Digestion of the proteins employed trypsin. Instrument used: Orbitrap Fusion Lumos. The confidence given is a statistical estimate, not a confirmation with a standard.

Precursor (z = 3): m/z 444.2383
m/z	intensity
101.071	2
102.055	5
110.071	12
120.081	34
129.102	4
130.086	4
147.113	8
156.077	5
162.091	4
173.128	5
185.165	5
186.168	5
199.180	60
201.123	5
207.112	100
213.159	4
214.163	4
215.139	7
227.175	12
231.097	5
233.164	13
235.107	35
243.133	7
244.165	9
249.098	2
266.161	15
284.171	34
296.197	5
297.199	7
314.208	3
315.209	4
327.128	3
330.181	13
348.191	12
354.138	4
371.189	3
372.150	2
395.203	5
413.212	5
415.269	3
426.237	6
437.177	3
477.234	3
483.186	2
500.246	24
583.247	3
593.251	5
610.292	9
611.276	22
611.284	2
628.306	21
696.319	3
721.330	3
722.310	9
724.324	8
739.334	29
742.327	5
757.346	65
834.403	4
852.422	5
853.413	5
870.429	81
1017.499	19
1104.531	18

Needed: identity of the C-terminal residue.
K (lysine).

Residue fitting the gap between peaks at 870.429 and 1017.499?
Spacing 147.070 -> phenylalanine (F), residue mass 147.068.

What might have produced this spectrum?
LLSFLEQSEHK
Match confidence: confident

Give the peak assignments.
immonium Q 101.07 | immonium E 102.06 | immonium H 110.07 | immonium F 120.08 | y1-H2O 129.10 | y1-NH3 130.09 | y1 147.11 | internal LS-CO 173.13 | a2 199.18 | internal LS 201.12 | y3++ 207.11 | internal LE-CO 215.14 | b2 227.18 | internal SF 235.11 | internal LE 243.13 | y2-H2O 266.16 | y2 284.17 | b3-H2O 296.20 | b3 314.21 | internal LSF-H2O 330.18 | internal LSF 348.19 | internal SEH 354.14 | y3-H2O 395.20 | y3 413.21 | internal SFLE 477.23 | y4 500.25 | y5-H2O 610.29 | y5-NH3 611.28 | y5 628.31 | y6-H2O 739.33 | y6 757.35 | y7-H2O 852.42 | y7 870.43 | y8 1017.50 | y9 1104.53